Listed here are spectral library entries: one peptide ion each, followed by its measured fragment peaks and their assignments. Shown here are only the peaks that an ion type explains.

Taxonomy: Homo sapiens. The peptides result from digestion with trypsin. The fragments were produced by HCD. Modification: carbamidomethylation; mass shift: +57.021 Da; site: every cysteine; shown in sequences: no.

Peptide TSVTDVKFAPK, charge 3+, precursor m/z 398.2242
BEGIN PEAKS
120.081   16 [imm(F)];
129.103   93 [y1-H2O];
130.086   13 [y1-NH3];
141.102   6 [int(AP-CO)];
147.113   21 [y1];
159.113   100 [int(SV-CO)];
161.092   69 [a2];
169.097   6 [int(AP)];
171.077   13 [b2-H2O];
173.129   22 [int(VT-CO)];
187.108   38 [int(SV)];
189.087   39 [b2];
199.073   8 [int(TD-H2O)];
201.124   23 [int(VT)];
217.082   16 [int(TD)];
226.155   17 [y2-H2O];
228.171   6 [int(VK)];
244.166   69 [y2];
270.145   15 [b3-H2O];
288.156   8 [b3];
295.687   7 [y5^2];
298.140   10 [int(VTD-H2O)];
315.203   15 [y3];
316.151   12 [int(VTD)];
345.221   45 [y6^2];
347.208   7 [int(KFA)];
402.735   13 [y7^2];
444.253   7 [y8-H2O^2];
453.259   74 [y8^2];
462.272   43 [y4];
502.793   20 [y9^2];
537.303   5 [y10-H2O^2];
546.309   23 [y10^2];
590.367   27 [y5];
689.435   21 [y6];
804.462   29 [y7];
905.510   47 [y8]
END PEAKS
ID confidence: very strong, 99%

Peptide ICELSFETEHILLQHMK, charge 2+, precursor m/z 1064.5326
BEGIN PEAKS
274.122   39 [b2];
278.152   11 [y2];
290.080   25 [int(CE)];
403.164   100 [b3];
415.211   50 [y3];
543.273   29 [y4];
656.359   45 [y5];
769.440   45 [y6];
806.912   29 [y13^2];
882.519   20 [y7];
1019.576   51 [y8];
1055.526   19 [prec-H2O^2];
1246.549   27 [b10];
1249.669   49 [y10];
1359.622   45 [b11];
1378.719   50 [y11];
1472.697   37 [b12];
1525.789   46 [y12];
1585.771   26 [b13];
1595.799   18 [y13-NH3];
1612.821   79 [y13];
1713.880   38 [b14];
1725.896   24 [y14];
1854.942   20 [y15];
1855.949   36 [y15 M+1]
END PEAKS
ID confidence: very strong, 99%

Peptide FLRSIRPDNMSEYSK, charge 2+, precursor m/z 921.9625
BEGIN PEAKS
129.103   3 [y1-H2O];
136.076   4 [imm(Y)];
147.113   3 [y1];
234.145   12 [y2];
397.207   6 [y3];
417.263   12 [b3];
493.283   18 [b8^2];
526.250   3 [y4];
723.859   23 [b12^2];
756.444   5 [b6-NH3];
773.477   16 [b6];
791.897   5 [y13^2];
805.397   6 [b13^2];
840.399   4 [b14-NH3^2];
848.894   4 [b14^2];
912.959   50 [prec-H2O^2];
913.454   100 [prec-NH3^2];
968.535   20 [b8-NH3];
985.558   61 [b8];
1070.443   16 [y9];
1339.606   4 [y11];
1426.674   5 [y12]
END PEAKS
ID confidence: very strong, 99%

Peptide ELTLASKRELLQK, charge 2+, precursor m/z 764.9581
BEGIN PEAKS
129.103   33 [y1-H2O];
130.087   14 [y1-NH3];
147.113   32 [y1];
215.139   49 [a2];
243.133   24 [b2];
257.162   17 [y2-H2O];
258.144   24 [y2-NH3];
275.174   21 [y2];
326.171   29 [b3-H2O];
344.183   23 [b3];
388.259   18 [y3];
439.259   15 [b4-H2O];
510.298   7 [b5-H2O];
593.377   13 [y10^2];
643.893   38 [y11^2];
683.404   15 [b12-NH3^2];
691.905   28 [b12^2];
700.446   17 [y12^2];
755.952   100 [prec-H2O^2];
786.492   16 [y6];
914.592   16 [y7];
1001.609   41 [y8];
1072.644   43 [y9];
1141.674   17 [b10];
1185.748   18 [y10];
1226.760   13 [a11];
1254.744   35 [b11];
1286.769   22 [y11]
END PEAKS
ID confidence: very strong, 99%